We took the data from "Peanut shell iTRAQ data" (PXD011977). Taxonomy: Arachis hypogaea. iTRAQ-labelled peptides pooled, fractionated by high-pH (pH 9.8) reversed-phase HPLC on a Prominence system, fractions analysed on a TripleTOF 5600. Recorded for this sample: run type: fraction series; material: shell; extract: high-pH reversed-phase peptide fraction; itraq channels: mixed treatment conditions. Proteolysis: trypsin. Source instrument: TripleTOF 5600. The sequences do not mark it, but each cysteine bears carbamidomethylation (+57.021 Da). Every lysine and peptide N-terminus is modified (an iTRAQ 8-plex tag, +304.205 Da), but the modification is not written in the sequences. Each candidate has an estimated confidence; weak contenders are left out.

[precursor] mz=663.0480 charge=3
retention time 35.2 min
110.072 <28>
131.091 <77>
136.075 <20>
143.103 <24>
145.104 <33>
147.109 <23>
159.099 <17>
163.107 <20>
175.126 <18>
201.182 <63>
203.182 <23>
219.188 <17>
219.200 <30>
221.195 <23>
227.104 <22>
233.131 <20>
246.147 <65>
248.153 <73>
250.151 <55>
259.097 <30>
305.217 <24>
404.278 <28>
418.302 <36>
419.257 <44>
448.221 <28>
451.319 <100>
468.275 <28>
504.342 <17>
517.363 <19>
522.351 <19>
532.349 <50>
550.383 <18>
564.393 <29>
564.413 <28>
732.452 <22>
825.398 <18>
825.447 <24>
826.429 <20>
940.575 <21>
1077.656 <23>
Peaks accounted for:
  451.319 y1+ +K
  564.393 y2+ +L
  468.275 b1+ +Y
  136.075 imm. Y
Proposed peptide: YVEEIAGDELLK
Confidence: 60%
Alternative assignments: VLNIDSTNDFIK, probability 5%
More than one sequence is compatible with the scan.
Neutral mass: 1986.122 Da